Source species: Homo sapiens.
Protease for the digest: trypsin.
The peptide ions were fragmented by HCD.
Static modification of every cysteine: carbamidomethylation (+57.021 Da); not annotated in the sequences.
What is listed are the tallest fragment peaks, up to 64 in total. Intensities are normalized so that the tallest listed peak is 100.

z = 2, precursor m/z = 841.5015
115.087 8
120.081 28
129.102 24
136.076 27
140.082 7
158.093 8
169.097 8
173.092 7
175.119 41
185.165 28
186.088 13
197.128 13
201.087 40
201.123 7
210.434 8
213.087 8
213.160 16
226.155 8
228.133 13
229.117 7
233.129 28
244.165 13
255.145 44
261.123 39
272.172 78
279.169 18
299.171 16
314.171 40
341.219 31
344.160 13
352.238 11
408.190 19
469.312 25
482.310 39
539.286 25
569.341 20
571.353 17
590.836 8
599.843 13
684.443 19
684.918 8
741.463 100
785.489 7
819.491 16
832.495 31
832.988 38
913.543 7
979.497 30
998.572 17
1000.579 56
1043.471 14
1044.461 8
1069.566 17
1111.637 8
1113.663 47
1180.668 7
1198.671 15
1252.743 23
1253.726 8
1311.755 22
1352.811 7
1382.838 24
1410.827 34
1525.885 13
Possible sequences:
1. AELVRLSQTLSLVPR (confident)
Modifications: none; Formula: C74H132N22O22; Calculated mass: 1680.9887 Da; Bonds covered: 12 of 14; Source protein: Galactosylgalactosylxylosylprotein 3-beta-glucuronosyltransferase 3 (B3GAT3, O94766); Residues whose order the peaks leave open: A1-E2, V4-R5
Peak annotations:
y(1)	175.12
y(2)	272.17
y(5)	571.35
y(6)	684.44
y(7)	785.49
y(8)	913.54
y(9)	1000.58
y(10)	1113.66
y(12) 2+	684.92
y(13) 2+	741.46
b(2)	201.09
b(3)	314.17
b(5)	569.34
b(9)	998.57
b(11)	1198.67
b(11) 2+	599.84
b(12)	1311.76
b(13)	1410.83
y(1)-NH3	158.09
y(2)-NH3	255.15
y(11)-NH3	1252.74
b(11)-H2O	1180.67
b(11)-H2O 2+	590.84
a(2)	173.09
a(13)	1382.84
precursor-H2O 2+	832.50
precursor-NH3 2+	832.99
int. LV-CO	185.17
int. VP	197.13
int. LS	201.12
int. LV	213.16